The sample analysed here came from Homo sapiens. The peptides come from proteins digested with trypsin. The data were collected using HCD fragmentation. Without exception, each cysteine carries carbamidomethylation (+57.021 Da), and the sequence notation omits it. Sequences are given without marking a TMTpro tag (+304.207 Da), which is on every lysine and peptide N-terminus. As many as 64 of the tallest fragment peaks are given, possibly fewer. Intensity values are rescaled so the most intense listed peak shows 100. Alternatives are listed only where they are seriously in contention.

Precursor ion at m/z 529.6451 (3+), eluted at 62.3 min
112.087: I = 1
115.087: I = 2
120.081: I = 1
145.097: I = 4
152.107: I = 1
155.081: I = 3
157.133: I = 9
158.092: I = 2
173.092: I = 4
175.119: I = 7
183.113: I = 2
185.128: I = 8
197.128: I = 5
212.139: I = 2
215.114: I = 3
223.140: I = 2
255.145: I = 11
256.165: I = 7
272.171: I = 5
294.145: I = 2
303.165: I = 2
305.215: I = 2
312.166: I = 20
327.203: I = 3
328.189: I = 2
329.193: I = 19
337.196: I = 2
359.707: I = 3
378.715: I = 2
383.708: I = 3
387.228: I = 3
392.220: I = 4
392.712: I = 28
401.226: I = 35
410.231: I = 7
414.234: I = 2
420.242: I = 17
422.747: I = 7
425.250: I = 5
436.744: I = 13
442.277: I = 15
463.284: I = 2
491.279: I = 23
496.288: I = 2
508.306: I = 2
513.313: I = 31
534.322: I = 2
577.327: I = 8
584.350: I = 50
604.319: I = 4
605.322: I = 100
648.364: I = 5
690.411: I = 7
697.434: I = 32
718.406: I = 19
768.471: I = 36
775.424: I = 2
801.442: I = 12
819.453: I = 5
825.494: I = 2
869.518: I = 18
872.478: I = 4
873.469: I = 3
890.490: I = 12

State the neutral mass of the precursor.
Using (m/z − 1.00728) × 3, the mass is 1585.913 Da.

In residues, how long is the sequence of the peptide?
The peptide is 13 residues long.

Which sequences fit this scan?
DANLTALAAIGPR
Posterior probability: 99%
Other contenders: n/a

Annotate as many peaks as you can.
y1 = 175.12 | y2 = 272.17 | y3 = 329.19 | y4 = 442.28 | y5 = 513.31 | y6 = 584.35 | y7 = 697.43 | y8 = 768.47 | y9 = 869.52 | b1 = 420.24 | b2 = 491.28 | b3 = 605.32 | b4 = 718.41 | b5 = 819.45 | b6 = 890.49 | y1-NH3 = 158.09 | y2-NH3 = 255.15 | y3-NH3 = 312.17 | y4-NH3 = 425.25 | y5-NH3 = 496.29 | b5-H2O = 801.44 | b6-H2O = 872.48 | b6-NH3 = 873.47 | a2 = 463.28 | a3 = 577.33 | a4 = 690.41 | int. TA-CO = 145.10 | int. GP = 155.08 | int. AL-CO = 157.13 | int. TA = 173.09 | int. AL = 185.13 | int. ALA = 256.17 | int. ALAA = 327.20 | imm R-NH3 = 112.09 | whole tag = 305.22

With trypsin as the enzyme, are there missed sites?
Zero missed sites.